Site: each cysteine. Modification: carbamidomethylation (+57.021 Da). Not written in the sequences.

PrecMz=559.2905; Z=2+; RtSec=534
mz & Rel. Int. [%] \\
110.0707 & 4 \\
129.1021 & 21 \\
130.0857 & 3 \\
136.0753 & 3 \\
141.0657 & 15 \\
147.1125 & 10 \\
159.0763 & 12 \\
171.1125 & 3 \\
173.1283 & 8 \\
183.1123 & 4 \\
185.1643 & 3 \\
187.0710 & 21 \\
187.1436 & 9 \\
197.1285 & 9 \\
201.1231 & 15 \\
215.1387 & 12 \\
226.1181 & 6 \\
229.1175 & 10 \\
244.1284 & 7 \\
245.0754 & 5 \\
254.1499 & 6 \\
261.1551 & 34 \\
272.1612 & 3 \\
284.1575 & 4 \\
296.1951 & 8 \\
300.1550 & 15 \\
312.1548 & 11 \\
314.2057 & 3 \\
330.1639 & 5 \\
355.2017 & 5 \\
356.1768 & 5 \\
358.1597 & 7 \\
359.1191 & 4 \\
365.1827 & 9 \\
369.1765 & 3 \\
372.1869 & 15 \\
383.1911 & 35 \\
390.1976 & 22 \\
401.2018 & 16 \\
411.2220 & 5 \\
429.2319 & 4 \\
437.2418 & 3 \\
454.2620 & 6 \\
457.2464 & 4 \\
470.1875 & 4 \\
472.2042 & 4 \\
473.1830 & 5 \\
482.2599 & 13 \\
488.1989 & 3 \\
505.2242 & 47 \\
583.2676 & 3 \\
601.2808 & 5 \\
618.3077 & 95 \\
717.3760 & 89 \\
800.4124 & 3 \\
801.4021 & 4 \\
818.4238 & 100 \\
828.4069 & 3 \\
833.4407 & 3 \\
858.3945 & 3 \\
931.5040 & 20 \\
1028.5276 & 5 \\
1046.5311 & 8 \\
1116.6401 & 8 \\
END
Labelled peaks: 129.10 [y1-H2O]; 130.09 [y1-NH3]; 147.11 [y1]; 159.08 [a2]; 173.13 [int(TV-CO)]; 183.11 [int(TV-H2O)]; 187.07 [b2]; 187.14 [int(LT-CO)]; 197.13 [int(LT-H2O)]; 201.12 [int(TV)]; 215.14 [int(LT)]; 229.12 [int(DL)]; 244.13 [y2-NH3]; 245.08 [int(DE)]; 261.16 [y2]; 272.16 [a3]; 296.20 [int(LTV-H2O)]; 300.16 [b3]; 312.15 [int(DLT-H2O)]; 314.21 [int(LTV)]; 330.16 [int(DLT)]; 358.16 [int(LDE)]; 359.12 [int(DEN)]; 372.19 [y3-H2O]; 383.19 [b4-H2O]; 390.20 [y3]; 401.20 [b4]; 429.23 [int(DLTV)]; 472.20 [int(LDEN)]; 482.26 [b5-H2O]; 488.20 [y4-NH3]; 505.22 [y4]; 601.28 [y5-NH3]; 618.31 [y5]; 717.38 [y6]; 800.41 [y7-H2O]; 801.40 [y7-NH3]; 818.42 [y7]; 931.50 [y8]; 1028.53 [y9-H2O]; 1046.53 [y9]
Assignment: ADLTVLDENK (0.99)
Modifications: none
Chemical formula: C47H80N12O19
Monoisotopic mass: 1116.5663 Da
Precursor error: +0.2 ppm
Share of listed intensity explained: 87%
Backbone bonds with an ion: 9 of 9
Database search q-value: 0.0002
Observed mass: 1116.566 Da
Residues whose order the peaks leave open: none

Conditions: Protease: trypsin. The spectra were recorded on Orbitrap Fusion Lumos.